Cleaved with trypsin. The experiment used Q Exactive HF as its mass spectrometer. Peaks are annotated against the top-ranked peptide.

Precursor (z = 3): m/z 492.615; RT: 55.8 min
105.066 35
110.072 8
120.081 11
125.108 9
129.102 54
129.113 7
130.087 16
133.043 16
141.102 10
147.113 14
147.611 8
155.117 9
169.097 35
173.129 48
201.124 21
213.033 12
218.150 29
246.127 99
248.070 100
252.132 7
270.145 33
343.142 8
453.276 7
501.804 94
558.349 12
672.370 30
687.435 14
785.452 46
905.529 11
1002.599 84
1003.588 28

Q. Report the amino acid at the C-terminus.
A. The residue is lysine (K).

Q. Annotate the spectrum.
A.
147.113  y1
218.150  y2
687.435  y6
453.276  y8²⁺
1002.599  y9
501.804  y9²⁺
558.349  y10²⁺
201.124  b2
129.102  y1-H2O
130.087  y1-NH3
343.142  b3-H2O
173.129  a2
141.102  internal-PA-CO
169.097  internal-PA
248.070  internal-SC(cam)
672.370  internal-PAFKDL
120.081  immonium F
133.043  immonium C(cam)

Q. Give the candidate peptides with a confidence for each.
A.
1. LSC(cam)LPAFKDLIAK: 99%

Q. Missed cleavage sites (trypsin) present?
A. The chain stayed uncut after K8, which makes 1.

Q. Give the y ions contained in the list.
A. y1, y2, y6, y8, y9 and y10.

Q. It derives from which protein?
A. Cytoplasmic dynein 1 heavy chain 1 (DYNC1H1, Q14204), residues 3938 to 3950.